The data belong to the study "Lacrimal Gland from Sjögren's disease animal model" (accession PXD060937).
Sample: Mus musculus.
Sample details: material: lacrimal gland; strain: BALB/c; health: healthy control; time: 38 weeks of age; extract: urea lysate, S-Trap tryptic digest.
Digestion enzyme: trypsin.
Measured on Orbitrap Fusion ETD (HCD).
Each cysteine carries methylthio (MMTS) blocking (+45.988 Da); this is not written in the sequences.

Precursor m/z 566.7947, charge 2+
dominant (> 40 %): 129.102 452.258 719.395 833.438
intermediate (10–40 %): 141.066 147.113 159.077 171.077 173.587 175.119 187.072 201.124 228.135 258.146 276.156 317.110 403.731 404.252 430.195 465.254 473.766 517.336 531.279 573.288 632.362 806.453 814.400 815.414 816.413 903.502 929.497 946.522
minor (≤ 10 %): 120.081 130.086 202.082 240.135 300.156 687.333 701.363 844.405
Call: ADLNSDIKEK [99%]
Modified residues: none; Chemical formula: C47H81N13O19; Calculated monoisotopic mass: 1131.5772 Da; Precursor error: -2.0 ppm; Intensity explained: 66%; Backbone bonds with an ion: 9 of 9; Protein match: Major urinary protein 4 (Mup4, P11590); Location: 140-149; Taxon: Mus musculus; Measured neutral mass: 1131.575 Da; Order taken from the database: none
Annotation: {"y1": 147.11, "y2": 276.16, "y3": 404.25, "y4": 517.34, "y5": 632.36, "y6": 719.40, "y7": 833.44, "y8": 946.52, "y8++": 473.77, "y9++": 531.28, "b2": 187.07, "b3": 300.16, "y1-H2O": 129.10, "y1-NH3": 130.09, "y2-H2O": 258.15, "y7-NH3": 816.41, "y8-NH3": 929.50, "y8-NH3++": 465.25, "a2": 159.08, "int. NS": 202.08, "int. LN": 228.14, "int. NSD": 317.11, "int. DLNS": 430.20}